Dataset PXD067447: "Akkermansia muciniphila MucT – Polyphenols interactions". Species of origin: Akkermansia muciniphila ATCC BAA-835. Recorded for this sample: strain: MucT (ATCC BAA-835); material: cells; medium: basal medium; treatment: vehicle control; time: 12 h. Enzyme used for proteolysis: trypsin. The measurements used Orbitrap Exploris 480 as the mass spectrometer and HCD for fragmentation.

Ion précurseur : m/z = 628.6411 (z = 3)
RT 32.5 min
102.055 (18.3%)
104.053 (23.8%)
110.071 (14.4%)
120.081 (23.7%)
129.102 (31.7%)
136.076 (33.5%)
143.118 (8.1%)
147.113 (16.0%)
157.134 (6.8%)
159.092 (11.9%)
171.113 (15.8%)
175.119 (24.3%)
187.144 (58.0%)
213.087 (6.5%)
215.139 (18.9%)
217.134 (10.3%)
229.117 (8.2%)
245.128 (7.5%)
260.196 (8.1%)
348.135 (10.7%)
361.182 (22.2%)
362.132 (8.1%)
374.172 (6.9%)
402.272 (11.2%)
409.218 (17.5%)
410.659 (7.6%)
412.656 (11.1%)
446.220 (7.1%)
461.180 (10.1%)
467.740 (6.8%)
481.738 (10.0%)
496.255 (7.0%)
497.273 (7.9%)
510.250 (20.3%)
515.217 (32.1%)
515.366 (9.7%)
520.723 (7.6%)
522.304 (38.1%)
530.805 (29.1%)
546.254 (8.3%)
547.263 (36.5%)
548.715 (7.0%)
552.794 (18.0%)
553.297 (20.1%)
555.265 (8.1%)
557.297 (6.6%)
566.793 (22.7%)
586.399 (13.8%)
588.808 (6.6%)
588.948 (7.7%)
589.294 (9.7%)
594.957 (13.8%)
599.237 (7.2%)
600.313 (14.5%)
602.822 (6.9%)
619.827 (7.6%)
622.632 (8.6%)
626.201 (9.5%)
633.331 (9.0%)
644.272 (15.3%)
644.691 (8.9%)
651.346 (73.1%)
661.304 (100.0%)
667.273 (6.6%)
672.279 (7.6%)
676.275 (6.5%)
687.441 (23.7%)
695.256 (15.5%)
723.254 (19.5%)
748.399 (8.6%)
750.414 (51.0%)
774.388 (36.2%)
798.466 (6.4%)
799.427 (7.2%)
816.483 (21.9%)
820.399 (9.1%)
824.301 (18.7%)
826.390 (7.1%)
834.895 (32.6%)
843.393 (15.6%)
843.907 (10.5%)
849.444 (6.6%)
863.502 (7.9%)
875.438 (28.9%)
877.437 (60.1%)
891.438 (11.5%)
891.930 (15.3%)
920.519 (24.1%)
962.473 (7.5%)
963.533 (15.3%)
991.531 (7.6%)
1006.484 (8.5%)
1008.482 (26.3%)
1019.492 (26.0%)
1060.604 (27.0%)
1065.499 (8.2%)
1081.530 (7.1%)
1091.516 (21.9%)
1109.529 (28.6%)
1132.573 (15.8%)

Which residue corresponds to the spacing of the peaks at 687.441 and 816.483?
The difference is 129.042, which corresponds to glutamate (E), residue mass 129.043.

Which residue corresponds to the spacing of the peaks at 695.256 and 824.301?
The observed gap, 129.045, agrees with the residue mass of glutamate (E), 129.043.

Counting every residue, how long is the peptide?
It has 17 residues.

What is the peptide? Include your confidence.
TPDEDHEPFETAIAAIK (0.99)

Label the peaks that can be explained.
y15-NH3²⁺ 834.895, y1-H2O 129.102, y10²⁺ 530.805, y10 1060.604, imm(F) 120.081, y7 687.441, y8 816.483, internal PDEDHE 723.254, b7 824.301, imm(E) 102.055, y1 147.113, a2 171.113, y15²⁺ 843.393, b6 695.256, y16²⁺ 891.930, imm(H) 110.071, y16³⁺ 594.957, y6 586.399, y4 402.272, b7²⁺ 412.656, b6²⁺ 348.135, b8²⁺ 461.180, precursor-H2O³⁺ 622.632, internal PFETA 546.254, y2 260.196, b10²⁺ 599.237, internal EPF 374.172, b12-H2O²⁺ 676.275, y8-H2O 798.466
Probable co-eluting peptide: TLFRETEMTINWGER, charge 3, m/z 628.31; its peaks: y1 175.119, b2 215.139, y3 361.182, y4 547.263, y5 661.304, b6 748.399, y6 774.388, y7 875.438, b7 877.437, b8 1008.482, b9 1109.529